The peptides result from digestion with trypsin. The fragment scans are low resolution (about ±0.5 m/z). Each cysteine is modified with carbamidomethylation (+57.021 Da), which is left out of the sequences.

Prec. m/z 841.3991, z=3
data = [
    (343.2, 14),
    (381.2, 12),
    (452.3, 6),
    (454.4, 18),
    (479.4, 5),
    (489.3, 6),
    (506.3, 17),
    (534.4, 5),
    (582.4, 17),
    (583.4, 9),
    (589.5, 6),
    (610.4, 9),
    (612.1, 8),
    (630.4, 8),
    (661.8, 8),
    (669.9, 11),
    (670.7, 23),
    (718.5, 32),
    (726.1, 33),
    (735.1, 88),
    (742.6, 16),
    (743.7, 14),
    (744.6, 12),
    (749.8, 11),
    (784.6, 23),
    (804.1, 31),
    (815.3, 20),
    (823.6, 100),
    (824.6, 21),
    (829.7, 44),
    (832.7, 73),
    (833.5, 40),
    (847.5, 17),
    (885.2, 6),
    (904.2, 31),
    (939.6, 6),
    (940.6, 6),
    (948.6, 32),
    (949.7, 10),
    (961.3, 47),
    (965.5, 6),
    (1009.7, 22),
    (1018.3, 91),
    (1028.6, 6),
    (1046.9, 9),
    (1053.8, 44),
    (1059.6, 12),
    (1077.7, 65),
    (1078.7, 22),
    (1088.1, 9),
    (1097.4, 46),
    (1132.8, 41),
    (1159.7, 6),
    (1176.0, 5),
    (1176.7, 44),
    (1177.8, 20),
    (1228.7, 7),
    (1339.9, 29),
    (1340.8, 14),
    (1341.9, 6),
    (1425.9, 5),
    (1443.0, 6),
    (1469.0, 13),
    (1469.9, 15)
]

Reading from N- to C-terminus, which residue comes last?
Lysine, symbol K.

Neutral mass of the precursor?
Take the m/z, subtract 1.00728, multiply what remains by 3, and you get 2521.175 Da.

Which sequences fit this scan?
EEASANNLSDTSQEAQEVQEAK(+8)K(+8)
Confidence: 0.99

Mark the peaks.
b12++ at 610.4 | y6 at 718.5 | y14++ at 804.1 | b8 at 829.7 | y15++ or y7 at 847.5 | y16++ at 904.2 | y17++ at 961.3 | y18++ at 1018.3 | y9 at 1046.9 | y19++ at 1053.8 | y20++ at 1097.4 | y21++ or b11 at 1132.8 | y10 at 1176.0